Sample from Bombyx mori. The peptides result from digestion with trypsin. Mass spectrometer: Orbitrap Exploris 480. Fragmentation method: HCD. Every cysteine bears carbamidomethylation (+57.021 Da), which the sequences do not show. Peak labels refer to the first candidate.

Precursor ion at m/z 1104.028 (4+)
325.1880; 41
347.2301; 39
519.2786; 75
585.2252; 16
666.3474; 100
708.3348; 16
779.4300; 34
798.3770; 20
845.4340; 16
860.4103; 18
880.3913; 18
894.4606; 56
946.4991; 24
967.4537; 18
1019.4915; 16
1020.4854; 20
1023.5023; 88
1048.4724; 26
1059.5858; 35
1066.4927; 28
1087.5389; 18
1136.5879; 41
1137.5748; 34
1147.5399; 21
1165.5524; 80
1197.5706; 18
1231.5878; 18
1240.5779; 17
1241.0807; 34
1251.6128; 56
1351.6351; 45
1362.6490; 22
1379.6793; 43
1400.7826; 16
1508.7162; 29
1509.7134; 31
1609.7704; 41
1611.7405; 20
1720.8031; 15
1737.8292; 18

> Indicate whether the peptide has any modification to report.
No, none to report.

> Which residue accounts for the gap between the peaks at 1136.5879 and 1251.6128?
The separation is 115.0249, consistent with aspartate (D) at residue mass 115.0269.

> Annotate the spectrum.
347.2301 (y3), 519.2786 (y5), 666.3474 (y6), 779.4300 (y7), 894.4606 (y8), 1023.5023 (y9), 1136.5879 (y10), 1251.6128 (y11), 1379.6793 (y12), 1508.7162 (y13), 1609.7704 (y14), 1737.8292 (y15), 708.3348 (b6), 880.3913 (b8), 1066.4927 (b10), 1165.5524 (b11), 1351.6351 (b12), 1019.4915 (b18²⁺), 798.3770 (b22³⁺), 1240.5779 (b23²⁺), 1362.6490 (y12-NH3), 1720.8031 (y15-NH3), 860.4103 (y15-H2O²⁺), 1048.4724 (b10-H2O), 1147.5399 (b11-H2O), 1231.5878 (b23-H2O²⁺), 325.1880 (int(PVQ)), 1241.0807 (b23²⁺ 13C), 1509.7134 (y13 13C)

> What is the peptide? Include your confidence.
EVDINHGDSVVWKNIEMASGPNSPVQTEQDIEDIFGDSLK
Estimated confidence: very strong

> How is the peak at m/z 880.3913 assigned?
The identity of the m/z 880.3913 peak is b8: the first 8 residues (EVDINHGD), charge 1+.

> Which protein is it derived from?
Egg-specific protein (693022, Q17219), residues 120 to 159.

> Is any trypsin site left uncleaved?
1 missed: after K13.